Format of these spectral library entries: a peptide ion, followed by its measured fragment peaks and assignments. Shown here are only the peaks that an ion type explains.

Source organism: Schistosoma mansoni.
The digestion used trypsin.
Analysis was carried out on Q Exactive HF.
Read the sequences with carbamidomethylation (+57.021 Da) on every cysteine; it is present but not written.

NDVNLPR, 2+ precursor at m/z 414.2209
72.081: 0.403 imm(V)
86.097: 1.000 imm(L/I)
87.055: 0.133 a1
88.039: 0.222 imm(D)
158.092: 0.041 y1-NH3
175.118: 0.185 y1
202.081: 0.060 a2
230.076: 0.158 b2
255.145: 0.074 y2-NH3
272.170: 0.060 y2
329.145: 0.047 b3
482.277: 0.035 y4-NH3
499.297: 0.382 y4
598.368: 0.128 y5
Match confidence: probable, 95%

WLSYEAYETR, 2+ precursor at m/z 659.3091
102.055: 0.016 imm(E)
136.075: 0.223 imm(Y)
158.092: 0.027 y1-NH3
175.119: 0.086 y1
201.123: 0.011 internal LS
223.107: 0.022 internal SY-CO
251.102: 0.022 internal SY
272.175: 0.318 a2
276.166: 0.105 y2
300.170: 0.045 b2
364.186: 0.024 internal LSY
405.208: 0.017 y3
451.182: 0.028 internal SYEA
639.309: 0.196 y5
750.338: 0.020 b6
768.350: 0.087 y6
931.414: 0.097 y7
1018.446: 1.000 y8
1131.532: 0.144 y9
Match confidence: secure, 99%

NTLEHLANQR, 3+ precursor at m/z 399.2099
110.070: 0.940 imm(H)
158.092: 0.196 y1-NH3
175.119: 0.734 y1
199.071: 0.122 b2-NH3
216.097: 0.222 b2
417.220: 0.206 y3
488.258: 0.770 y4
601.340: 1.000 y5
738.401: 0.115 y6
867.442: 0.127 y7
Match confidence: secure, 99%